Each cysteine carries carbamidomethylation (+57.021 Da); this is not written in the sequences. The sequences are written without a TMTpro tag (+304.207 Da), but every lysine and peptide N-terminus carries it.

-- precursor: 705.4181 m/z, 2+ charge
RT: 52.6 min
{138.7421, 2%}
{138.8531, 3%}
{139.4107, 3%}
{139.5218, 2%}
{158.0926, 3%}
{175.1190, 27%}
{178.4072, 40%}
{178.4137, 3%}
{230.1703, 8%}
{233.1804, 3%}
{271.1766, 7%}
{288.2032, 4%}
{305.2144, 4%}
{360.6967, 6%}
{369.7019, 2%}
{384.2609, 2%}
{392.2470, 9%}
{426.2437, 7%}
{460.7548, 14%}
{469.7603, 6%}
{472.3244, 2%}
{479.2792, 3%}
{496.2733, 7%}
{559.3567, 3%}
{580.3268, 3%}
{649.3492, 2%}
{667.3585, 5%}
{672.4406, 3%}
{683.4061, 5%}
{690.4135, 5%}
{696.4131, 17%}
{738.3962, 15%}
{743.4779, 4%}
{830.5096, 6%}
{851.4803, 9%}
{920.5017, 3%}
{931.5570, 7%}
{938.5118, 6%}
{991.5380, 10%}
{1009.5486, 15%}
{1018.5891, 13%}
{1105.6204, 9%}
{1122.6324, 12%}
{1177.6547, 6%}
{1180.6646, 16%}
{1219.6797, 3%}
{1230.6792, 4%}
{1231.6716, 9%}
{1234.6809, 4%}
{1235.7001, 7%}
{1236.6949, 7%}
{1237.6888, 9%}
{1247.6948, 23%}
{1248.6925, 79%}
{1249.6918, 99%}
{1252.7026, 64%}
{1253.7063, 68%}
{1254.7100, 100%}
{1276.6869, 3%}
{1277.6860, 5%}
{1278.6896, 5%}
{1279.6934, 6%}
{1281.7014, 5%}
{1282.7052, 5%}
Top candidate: SSTSALSAILR (99%)
Precursor error: +0.4 ppm; Share of listed intensity explained: 23%; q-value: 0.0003; Observed mass: 1408.822 Da; Residues the ladder does not order: none
Annotated peaks: y(1) at 175.1190, parent-H2O 2+ at 696.4131, b(8) at 1009.5486, b(5) at 738.3962, y(10) at 1018.5891, b(9) at 1122.6324, b(8)-H2O at 991.5380, b(1) at 392.2470, b(6) at 851.4803, y(2)-NH3 at 271.1766, y(9) at 931.5570, b(7) at 938.5118, y(8) at 830.5096, b(4) at 667.3585, intact tag at 305.2144, y(7) at 743.4779, y(2) at 288.2032, b(2) at 479.2792, b(7)-H2O at 920.5017, y(6) at 672.4406, y(5) at 559.3567, y(1)-NH3 at 158.0926, b(3) at 580.3268, y(4) at 472.3244, y(3)-NH3 at 384.2609, b(4)-H2O at 649.3492

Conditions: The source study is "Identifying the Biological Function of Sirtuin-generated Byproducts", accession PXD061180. The sample material stems from Homo sapiens. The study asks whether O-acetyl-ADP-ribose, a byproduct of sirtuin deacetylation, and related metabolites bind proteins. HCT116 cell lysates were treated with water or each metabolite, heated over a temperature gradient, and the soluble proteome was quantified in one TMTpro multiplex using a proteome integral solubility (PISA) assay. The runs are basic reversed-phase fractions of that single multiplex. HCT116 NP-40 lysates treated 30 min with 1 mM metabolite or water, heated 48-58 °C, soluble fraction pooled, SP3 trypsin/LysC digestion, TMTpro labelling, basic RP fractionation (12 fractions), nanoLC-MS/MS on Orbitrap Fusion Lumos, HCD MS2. Recorded for this sample: strain: HCT116; material: cell lysate; extract: soluble fraction after 48-58 °C heat gradient; multiplexed treatments: water control, O-acetyl-ADP-ribose, ADP-ribose, nicotinamide, NAD, AMP (1 mM each). Digestion of the proteins employed trypsin. Spectra were acquired by HCD fragmentation; the instrument was Orbitrap Fusion Lumos.